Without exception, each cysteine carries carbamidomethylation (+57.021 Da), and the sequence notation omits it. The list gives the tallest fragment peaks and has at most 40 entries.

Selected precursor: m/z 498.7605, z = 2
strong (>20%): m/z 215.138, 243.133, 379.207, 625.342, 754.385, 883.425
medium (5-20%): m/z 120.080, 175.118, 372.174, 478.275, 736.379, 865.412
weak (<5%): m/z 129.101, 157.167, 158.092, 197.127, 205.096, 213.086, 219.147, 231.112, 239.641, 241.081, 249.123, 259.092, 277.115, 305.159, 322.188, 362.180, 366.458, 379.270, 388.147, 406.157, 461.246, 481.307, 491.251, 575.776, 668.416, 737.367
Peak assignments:
- 175.118: y1
- 322.188: y2
- 379.207: y3
- 478.275: y4
- 239.641: y4++
- 625.342: y5
- 754.385: y6
- 883.425: y7
- 243.133: b2
- 372.174: b3
- 158.092: y1-NH3
- 305.159: y2-NH3
- 362.180: y3-NH3
- 461.246: y4-NH3
- 736.379: y6-H2O
- 865.412: y7-H2O
- 215.138: a2
- 205.096: internal GF
- 241.081: internal EE-H2O
- 249.123: internal EF-CO
- 259.092: internal EE
- 277.115: internal EF
- 388.147: internal EEF-H2O
- 406.157: internal EEF
- 120.080: immonium F
Top hit: IEEFVGFR (confidence 0.99)
Modifications: none
Monoisotopic mass: 995.5076 Da
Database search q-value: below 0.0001
Neutral mass: 995.506 Da
Residues the ladder does not order: none

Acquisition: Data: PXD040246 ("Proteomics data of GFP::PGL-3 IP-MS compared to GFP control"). Species sampled: Caenorhabditis elegans. Sample conditions: material: embryos; treatment: heat stress (26 °C); extract: GFP-Trap immunoprecipitation. Proteins were subjected to digestion with trypsin. MS2 spectra: HCD, acquired on Orbitrap Exploris 480.